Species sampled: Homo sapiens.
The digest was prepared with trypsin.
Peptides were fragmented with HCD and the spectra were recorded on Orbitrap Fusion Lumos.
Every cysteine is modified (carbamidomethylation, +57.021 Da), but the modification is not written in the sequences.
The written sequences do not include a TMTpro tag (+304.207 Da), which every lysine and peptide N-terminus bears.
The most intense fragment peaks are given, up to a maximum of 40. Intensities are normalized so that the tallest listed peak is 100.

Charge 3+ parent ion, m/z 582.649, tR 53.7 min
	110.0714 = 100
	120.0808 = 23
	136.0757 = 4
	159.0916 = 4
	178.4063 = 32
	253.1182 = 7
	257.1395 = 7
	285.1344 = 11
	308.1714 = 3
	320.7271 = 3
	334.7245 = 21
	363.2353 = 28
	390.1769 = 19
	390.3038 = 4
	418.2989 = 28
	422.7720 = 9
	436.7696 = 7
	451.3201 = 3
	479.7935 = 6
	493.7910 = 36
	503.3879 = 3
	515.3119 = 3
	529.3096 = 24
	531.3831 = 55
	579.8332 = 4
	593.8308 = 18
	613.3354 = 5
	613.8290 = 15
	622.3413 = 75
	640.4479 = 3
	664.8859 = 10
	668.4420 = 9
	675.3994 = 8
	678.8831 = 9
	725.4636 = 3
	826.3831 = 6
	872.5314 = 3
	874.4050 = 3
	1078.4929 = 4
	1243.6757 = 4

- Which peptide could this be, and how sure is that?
  LLHGFNAEGIHFS
Certainty: 99%
Other contenders: -

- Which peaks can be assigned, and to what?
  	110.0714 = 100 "imm. H"
	120.0808 = 23 "imm. F"
	136.0757 = 4 "none"
	159.0916 = 4 "none"
	178.4063 = 32 "none"
	253.1182 = 7 "y2"
	257.1395 = 7 "internal HF-CO"
	285.1344 = 11 "internal HF"
	308.1714 = 3 "internal LHG"
	320.7271 = 3 "none"
	334.7245 = 21 "b3 2+"
	363.2353 = 28 "b4 2+"
	390.1769 = 19 "y3"
	390.3038 = 4 "a1"
	418.2989 = 28 "b1"
	422.7720 = 9 "none"
	436.7696 = 7 "b5 2+"
	451.3201 = 3 "none"
	479.7935 = 6 "none"
	493.7910 = 36 "b6 2+"
	503.3879 = 3 "a2"
	515.3119 = 3 "none"
	529.3096 = 24 "b7 2+"
	531.3831 = 55 "b2"
	579.8332 = 4 "none"
	593.8308 = 18 "b8 2+"
	613.3354 = 5 "b9-H2O 2+"
	613.8290 = 15 "b9-NH3 2+"
	622.3413 = 75 "b9 2+"
	640.4479 = 3 "a3"
	664.8859 = 10 "none"
	668.4420 = 9 "b3"
	675.3994 = 8 "none"
	678.8831 = 9 "b10 2+"
	725.4636 = 3 "b4"
	826.3831 = 6 "none"
	872.5314 = 3 "b5"
	874.4050 = 3 "y8"
	1078.4929 = 4 "y10"
	1243.6757 = 4 "b9"